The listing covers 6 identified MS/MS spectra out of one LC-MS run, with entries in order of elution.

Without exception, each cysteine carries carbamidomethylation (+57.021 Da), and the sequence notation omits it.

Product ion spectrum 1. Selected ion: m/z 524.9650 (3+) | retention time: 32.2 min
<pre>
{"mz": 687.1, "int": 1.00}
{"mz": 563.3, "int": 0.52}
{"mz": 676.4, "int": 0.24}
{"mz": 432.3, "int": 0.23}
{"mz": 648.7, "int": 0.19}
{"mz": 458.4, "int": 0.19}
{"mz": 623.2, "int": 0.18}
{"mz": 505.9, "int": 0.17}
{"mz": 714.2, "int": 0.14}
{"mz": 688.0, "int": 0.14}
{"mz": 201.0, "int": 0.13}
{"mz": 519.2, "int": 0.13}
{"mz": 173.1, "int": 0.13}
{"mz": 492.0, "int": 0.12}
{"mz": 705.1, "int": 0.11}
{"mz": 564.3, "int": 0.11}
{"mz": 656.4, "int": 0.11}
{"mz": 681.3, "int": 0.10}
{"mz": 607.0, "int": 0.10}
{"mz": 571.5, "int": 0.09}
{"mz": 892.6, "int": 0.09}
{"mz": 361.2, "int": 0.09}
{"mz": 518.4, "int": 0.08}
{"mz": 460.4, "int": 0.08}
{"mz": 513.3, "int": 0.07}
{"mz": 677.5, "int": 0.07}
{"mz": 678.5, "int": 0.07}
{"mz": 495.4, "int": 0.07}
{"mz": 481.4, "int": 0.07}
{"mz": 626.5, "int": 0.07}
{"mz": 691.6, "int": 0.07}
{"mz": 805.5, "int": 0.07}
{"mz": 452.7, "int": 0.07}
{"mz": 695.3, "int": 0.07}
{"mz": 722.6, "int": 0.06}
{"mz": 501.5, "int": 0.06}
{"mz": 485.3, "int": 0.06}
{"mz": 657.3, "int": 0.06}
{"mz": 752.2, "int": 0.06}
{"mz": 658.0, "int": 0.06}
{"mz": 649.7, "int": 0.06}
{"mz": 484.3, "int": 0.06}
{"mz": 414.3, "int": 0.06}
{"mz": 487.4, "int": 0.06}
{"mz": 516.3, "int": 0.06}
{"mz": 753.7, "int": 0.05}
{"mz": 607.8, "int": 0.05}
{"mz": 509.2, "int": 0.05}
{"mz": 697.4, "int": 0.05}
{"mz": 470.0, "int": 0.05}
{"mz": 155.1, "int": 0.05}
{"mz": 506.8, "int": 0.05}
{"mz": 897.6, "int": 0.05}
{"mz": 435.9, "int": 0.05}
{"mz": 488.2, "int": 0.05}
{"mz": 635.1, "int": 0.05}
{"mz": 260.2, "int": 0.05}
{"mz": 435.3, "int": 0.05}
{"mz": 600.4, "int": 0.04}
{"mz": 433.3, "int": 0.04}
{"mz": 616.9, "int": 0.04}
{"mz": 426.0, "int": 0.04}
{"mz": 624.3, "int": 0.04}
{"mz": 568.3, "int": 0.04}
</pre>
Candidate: AEKRPVSEIMATLK (firm)
Modified residues: none
Theoretical neutral mass: 1571.8705 Da
Cleavages seen: 11 of 13
Interpreted peaks: a2 173.1, b2 201.0, y2 260.2, y3 361.2, y4-H2O 414.3, y4 432.3, y4 isotope 433.3, y12 3+ 458.4, b4 485.3, b9 2+ 505.9, p-H2O 3+ 519.2, y5 563.3, b10 2+ 571.5, b11 2+ 607.0, y11 2+ 623.2, y6 676.4, y6 isotope 677.5, b6 681.3, y12 2+ 687.1, b13-H2O 2+ 705.1, b13 2+ 714.2, y7 805.5, y8 892.6, b8 897.6

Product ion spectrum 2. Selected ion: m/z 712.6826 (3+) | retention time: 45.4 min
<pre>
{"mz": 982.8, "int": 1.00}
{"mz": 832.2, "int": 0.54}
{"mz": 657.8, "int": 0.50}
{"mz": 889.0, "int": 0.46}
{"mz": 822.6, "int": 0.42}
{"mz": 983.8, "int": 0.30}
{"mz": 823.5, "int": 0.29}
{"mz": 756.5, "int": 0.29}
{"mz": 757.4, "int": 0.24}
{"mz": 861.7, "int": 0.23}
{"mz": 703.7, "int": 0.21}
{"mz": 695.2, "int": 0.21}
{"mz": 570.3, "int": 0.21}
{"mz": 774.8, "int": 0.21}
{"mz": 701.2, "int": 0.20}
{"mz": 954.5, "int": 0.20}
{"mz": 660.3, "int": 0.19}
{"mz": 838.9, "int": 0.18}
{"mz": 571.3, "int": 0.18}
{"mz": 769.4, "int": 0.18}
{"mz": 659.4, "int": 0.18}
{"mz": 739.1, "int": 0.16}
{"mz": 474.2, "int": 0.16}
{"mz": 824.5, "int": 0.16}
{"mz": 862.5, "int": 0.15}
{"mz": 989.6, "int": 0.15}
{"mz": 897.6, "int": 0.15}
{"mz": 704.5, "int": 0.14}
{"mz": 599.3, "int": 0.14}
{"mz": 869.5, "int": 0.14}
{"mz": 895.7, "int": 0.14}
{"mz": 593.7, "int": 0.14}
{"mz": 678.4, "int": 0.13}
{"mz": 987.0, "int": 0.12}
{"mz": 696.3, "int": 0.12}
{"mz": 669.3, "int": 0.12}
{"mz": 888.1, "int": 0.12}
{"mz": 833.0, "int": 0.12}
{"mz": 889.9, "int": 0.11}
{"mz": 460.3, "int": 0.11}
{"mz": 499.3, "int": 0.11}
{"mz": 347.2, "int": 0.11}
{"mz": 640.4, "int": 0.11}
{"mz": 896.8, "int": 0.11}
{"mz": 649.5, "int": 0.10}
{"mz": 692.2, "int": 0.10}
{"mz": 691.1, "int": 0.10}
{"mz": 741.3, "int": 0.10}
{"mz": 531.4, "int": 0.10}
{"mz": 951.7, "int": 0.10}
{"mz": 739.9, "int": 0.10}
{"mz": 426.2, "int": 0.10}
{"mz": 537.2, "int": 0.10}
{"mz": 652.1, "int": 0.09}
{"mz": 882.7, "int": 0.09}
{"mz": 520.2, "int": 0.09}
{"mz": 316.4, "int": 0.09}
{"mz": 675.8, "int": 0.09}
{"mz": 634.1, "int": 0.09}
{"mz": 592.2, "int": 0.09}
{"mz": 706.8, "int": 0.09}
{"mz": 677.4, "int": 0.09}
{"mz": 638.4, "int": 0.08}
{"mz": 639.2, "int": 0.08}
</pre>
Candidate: ATGMLNAEVEESYTGHSLVK (good)
Modified residues: none
Theoretical neutral mass: 2135.0205 Da
Cleavages seen: 6 of 19
Interpreted peaks: b5 474.2, b6-H2O 570.3, y6 640.4, b7 659.4, y7 741.3, y14 2+ 774.8, y15 2+ 832.2, y18 2+ 982.8

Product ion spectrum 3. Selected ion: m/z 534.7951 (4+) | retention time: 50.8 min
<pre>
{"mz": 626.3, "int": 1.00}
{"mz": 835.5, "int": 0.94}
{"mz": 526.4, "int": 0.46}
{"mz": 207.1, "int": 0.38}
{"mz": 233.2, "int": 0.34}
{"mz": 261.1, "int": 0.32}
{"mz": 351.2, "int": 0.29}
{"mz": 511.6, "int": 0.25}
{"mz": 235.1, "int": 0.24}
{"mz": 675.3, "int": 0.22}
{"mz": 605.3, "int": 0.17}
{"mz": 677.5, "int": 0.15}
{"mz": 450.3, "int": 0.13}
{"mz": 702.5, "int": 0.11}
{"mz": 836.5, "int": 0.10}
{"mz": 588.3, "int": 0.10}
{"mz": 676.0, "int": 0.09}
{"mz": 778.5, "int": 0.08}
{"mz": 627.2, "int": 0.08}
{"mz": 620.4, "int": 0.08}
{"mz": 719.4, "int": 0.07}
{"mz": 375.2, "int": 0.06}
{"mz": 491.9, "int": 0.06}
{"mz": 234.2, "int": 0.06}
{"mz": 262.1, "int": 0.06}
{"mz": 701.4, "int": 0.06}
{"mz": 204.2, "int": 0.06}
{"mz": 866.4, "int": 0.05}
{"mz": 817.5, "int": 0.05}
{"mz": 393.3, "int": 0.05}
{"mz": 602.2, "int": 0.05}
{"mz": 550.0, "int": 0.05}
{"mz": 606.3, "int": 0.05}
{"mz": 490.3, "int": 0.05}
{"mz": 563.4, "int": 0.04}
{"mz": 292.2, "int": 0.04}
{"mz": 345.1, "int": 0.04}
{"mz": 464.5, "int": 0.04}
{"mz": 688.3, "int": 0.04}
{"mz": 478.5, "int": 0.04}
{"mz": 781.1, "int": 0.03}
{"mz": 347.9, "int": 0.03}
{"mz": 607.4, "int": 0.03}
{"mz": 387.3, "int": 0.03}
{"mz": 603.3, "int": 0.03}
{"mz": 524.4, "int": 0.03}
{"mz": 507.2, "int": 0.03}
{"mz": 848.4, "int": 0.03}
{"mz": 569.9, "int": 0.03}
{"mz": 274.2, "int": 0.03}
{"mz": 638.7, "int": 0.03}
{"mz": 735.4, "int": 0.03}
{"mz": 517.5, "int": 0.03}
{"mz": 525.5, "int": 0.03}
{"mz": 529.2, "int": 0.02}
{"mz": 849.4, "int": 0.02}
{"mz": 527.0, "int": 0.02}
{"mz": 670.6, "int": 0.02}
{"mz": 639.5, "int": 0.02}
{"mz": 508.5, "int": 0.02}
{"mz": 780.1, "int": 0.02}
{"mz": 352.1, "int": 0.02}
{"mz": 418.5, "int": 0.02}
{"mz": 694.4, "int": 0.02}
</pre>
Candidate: IFNDDVRPGLVSEGIHIVR (firm)
Modified residues: none
Theoretical neutral mass: 2135.1487 Da
Cleavages seen: 9 of 18
Interpreted peaks: a2 233.2, b2 261.1, y2 274.2, b3 375.2, y3 387.3, b4 490.3, y14 3+ 511.6, y4 524.4, b5-NH3 or y16 3+ 588.3, y17 3+ 626.3, y18 3+ 675.3, y6 694.4

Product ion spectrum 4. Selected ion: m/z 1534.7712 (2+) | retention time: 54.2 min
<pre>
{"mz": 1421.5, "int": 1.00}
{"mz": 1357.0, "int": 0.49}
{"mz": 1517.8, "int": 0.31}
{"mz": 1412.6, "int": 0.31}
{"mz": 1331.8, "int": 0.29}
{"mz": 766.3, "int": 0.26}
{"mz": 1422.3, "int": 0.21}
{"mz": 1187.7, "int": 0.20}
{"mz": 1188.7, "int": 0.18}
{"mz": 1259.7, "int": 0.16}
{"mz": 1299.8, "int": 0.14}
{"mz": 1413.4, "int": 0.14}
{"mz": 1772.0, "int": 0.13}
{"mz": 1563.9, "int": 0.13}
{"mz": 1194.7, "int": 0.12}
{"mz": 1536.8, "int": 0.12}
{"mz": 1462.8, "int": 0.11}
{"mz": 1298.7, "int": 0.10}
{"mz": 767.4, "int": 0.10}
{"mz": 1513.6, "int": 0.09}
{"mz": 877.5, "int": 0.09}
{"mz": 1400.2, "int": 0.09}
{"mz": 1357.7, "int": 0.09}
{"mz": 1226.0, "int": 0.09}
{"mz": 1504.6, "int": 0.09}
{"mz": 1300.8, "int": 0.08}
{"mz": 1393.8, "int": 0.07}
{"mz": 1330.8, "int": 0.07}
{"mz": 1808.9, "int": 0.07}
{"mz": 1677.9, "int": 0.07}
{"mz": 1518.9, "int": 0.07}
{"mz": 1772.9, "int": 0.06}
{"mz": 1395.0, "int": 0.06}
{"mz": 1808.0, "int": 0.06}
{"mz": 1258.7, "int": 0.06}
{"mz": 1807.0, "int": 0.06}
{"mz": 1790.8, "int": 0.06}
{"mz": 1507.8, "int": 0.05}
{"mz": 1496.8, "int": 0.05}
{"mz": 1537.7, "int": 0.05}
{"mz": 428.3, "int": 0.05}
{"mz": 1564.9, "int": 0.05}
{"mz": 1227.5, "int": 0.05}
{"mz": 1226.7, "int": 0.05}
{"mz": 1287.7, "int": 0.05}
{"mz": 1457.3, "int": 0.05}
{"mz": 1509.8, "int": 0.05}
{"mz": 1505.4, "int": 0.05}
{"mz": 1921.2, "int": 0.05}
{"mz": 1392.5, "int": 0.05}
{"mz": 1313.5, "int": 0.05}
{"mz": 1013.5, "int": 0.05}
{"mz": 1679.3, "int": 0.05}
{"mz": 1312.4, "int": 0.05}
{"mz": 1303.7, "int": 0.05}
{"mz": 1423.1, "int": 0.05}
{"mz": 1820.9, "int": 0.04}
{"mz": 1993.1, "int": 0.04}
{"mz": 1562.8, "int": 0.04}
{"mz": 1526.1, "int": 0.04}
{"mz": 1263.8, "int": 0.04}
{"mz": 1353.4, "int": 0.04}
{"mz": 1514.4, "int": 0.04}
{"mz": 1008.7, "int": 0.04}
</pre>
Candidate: IDEHRDQLAAIMITYPSTHGVYEPGVR (good)
Modified residues: none
Theoretical neutral mass: 3067.5186 Da
Cleavages seen: 8 of 26
Interpreted peaks: y4 428.3, b6 766.3, b6 isotope 767.4, b7-NH3 877.5, y9 1013.5, y23 2+ 1287.7, y12 1298.7, b12 1393.8, y14 1562.8, y16 1807.0, y16 isotope 1808.0

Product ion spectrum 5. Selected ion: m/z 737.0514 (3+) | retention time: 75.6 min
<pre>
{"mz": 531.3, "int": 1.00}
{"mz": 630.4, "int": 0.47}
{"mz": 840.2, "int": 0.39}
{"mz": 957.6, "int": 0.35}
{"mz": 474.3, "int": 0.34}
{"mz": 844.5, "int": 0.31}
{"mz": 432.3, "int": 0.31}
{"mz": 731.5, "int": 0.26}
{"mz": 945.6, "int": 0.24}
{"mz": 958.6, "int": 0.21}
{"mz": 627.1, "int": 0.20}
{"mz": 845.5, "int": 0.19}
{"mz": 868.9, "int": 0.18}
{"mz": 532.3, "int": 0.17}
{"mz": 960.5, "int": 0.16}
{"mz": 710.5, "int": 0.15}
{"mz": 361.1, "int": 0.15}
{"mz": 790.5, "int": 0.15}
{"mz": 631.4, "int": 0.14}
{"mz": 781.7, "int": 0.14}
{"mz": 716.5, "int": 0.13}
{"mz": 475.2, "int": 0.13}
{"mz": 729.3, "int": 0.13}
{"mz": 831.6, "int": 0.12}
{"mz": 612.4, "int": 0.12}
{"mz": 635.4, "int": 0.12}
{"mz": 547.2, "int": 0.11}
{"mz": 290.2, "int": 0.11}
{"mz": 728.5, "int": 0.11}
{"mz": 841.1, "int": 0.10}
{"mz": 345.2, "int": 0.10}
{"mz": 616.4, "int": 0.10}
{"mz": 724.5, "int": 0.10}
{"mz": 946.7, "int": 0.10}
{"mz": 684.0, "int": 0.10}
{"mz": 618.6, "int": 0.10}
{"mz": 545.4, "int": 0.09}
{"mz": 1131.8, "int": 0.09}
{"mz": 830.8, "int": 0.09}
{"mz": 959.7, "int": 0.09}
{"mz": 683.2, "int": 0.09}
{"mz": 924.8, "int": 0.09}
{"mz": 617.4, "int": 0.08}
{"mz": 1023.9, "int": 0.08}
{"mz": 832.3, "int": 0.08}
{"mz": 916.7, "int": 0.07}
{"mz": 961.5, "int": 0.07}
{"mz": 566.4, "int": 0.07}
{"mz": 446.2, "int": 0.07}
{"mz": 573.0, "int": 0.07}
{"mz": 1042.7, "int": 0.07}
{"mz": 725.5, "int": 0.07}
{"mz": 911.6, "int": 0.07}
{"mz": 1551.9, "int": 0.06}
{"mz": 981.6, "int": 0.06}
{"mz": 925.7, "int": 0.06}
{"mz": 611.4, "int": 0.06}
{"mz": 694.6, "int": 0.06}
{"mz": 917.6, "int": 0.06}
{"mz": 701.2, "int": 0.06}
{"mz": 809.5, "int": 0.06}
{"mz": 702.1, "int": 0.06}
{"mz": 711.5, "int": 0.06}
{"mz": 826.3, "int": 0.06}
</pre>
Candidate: KPNPQWWDTVIDVVGLADR (good)
Modified residues: none
Theoretical neutral mass: 2208.1328 Da
Cleavages seen: 8 of 18
Interpreted peaks: y2 290.2, y3 361.1, y4 474.3, y4 isotope 475.2, y5 531.3, y5 isotope 532.3, b5-H2O 547.2, y6-H2O 612.4, b10 2+ 627.1, y6 630.4, y6 isotope 631.4, b11 2+ 683.2, y7 729.3, b13-H2O 2+ 781.7, b13 2+ 790.5, b14 2+ 840.2, y8 844.5, y8 isotope 845.5, b15 2+ 868.9, y9 957.6, y9 isotope 958.6, b17 2+ 960.5

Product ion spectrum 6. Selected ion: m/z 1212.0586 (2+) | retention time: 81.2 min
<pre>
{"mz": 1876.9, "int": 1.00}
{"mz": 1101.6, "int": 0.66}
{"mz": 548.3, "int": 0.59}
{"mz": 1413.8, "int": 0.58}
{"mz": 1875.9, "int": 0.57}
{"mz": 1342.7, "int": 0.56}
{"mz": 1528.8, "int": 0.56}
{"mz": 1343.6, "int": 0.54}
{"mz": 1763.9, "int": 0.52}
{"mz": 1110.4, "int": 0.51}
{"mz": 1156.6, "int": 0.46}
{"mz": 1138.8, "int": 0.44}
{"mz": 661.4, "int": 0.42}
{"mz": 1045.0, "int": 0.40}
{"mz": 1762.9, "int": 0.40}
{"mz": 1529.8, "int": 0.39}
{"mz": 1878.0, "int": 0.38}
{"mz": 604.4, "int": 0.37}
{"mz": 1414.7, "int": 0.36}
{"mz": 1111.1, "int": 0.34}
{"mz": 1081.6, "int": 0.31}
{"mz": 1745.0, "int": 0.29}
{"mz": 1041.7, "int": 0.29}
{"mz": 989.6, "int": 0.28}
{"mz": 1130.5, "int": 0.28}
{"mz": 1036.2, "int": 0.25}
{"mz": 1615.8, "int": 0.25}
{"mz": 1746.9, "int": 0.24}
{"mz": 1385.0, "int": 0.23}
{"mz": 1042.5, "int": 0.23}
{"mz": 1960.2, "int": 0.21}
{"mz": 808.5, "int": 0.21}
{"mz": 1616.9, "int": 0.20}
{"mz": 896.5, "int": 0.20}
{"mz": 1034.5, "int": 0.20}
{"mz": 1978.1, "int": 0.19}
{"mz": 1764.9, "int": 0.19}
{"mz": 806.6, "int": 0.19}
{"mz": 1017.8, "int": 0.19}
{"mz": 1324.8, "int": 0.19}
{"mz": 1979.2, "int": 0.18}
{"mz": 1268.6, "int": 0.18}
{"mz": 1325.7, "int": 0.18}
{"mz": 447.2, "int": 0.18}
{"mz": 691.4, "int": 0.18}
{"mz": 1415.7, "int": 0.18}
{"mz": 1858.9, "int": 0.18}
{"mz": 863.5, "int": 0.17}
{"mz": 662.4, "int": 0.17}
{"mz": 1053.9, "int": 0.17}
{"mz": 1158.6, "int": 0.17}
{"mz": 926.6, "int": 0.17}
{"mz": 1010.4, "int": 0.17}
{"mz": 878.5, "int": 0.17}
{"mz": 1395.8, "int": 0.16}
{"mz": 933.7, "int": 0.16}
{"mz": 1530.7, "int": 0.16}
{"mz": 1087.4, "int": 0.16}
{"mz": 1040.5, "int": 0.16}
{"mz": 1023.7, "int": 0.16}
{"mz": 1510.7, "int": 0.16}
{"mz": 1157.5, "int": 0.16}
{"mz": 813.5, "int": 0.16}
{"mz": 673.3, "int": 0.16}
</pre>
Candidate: EQVFAHTIDDWADSFLTELGE (firm)
Modified residues: none
Theoretical neutral mass: 2422.0965 Da
Cleavages seen: 11 of 20
Interpreted peaks: y4 447.2, y5 548.3, y6 661.4, y6 isotope 662.4, y7 808.5, b7 813.5, y8-NH3 878.5, b8 926.6, y9 1010.4, b9 1041.7, b9 isotope 1042.5, y10 1081.6, b20 2+ or y20-H2O 2+ 1138.8, b10 1156.6, b10 isotope 1157.5, b11-H2O 1324.8, b11 1342.7, b11 isotope 1343.6, b12-H2O 1395.8, b12 1413.8, b12 isotope 1414.7, b13-H2O 1510.7, b13 1528.8, b13 isotope 1529.8, b14 1615.8, b14 isotope 1616.9, b15 1762.9, b15 isotope 1763.9, b16-NH3 1858.9, b16 1875.9

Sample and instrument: In terms of species, the sample is from Cutibacterium granulosum DSM 20700. The protease used was trypsin. MS instrument: Orbitrap Fusion Lumos | fragmentation: CID. Fragments were measured at unit resolution, so match them within 0.5 m/z.